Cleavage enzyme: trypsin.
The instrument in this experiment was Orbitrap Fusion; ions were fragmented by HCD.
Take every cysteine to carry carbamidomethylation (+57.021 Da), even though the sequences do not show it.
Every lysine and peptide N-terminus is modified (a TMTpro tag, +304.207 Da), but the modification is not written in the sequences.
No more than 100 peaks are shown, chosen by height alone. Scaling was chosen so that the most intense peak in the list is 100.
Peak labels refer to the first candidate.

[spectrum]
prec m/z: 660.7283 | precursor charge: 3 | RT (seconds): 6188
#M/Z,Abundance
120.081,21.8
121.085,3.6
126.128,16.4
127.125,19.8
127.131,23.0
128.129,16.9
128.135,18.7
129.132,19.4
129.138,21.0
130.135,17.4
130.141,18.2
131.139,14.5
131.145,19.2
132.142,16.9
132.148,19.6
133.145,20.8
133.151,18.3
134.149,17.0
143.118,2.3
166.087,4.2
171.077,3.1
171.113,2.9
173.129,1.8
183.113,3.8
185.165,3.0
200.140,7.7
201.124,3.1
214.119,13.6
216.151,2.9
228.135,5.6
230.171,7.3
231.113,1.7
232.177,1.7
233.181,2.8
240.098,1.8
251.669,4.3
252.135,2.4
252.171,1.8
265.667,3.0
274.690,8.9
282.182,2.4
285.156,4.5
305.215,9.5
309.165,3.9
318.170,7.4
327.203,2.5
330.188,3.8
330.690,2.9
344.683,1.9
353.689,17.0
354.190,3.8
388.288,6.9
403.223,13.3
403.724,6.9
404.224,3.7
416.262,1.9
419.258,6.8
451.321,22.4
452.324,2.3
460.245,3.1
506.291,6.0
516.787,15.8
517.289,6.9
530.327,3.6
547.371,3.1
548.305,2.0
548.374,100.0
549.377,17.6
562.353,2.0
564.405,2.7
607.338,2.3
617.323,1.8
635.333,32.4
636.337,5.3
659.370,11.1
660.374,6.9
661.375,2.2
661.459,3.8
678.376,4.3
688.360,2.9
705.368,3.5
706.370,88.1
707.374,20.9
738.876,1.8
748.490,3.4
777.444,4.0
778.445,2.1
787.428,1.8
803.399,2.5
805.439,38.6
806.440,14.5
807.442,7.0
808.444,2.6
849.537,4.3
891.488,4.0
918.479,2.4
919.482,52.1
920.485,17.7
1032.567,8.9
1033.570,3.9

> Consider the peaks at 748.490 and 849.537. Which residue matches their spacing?
Between the peaks lies a gap of 101.047, matching threonine (T), for which the residue mass is 101.048.

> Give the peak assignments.
  451.321 y1
  548.374 y2
  274.690 y2²⁺
  748.490 y4
  849.537 y5
  419.258 b1
  506.291 b2
  635.333 b3
  706.370 b4
  805.439 b5
  919.482 b6
  1032.567 b7
  617.323 b3-H2O
  688.360 b4-H2O
  787.428 b5-H2O
  607.338 a3
  678.376 a4
  777.444 a5
  891.488 a6
  143.118 int. AV-CO
  171.113 int. AV
  173.129 int. VT-CO
  183.113 int. VT-H2O
  200.140 int. NL-CO
  201.124 int. VT
  214.119 int. VN
  228.135 int. NL
  285.156 int. AVN
  327.203 int. VNL
  305.215 intact tag
  126.128 reporter
  127.125 reporter
  127.131 reporter
  128.129 reporter
  128.135 reporter
  129.132 reporter
  129.138 reporter
  130.135 reporter
  130.141 reporter
  131.139 reporter
  131.145 reporter
  132.142 reporter
  132.148 reporter
  133.145 reporter
  133.151 reporter
  134.149 reporter
  452.324 y1 M+1
  549.377 y2 M+1
  636.337 b3 M+1
  707.374 b4 M+1
  778.445 a5 M+1
  806.440 b5 M+1
  807.442 b5 M+2
  808.444 b5 M+3
  920.485 b6 M+1
  1033.570 b7 M+1

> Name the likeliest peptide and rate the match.
#1 NSEAVNLVTSLPK: 99%

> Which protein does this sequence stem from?
Large ribosomal subunit protein bL27m (Mrpl27, A6HI62), residues 110 to 122.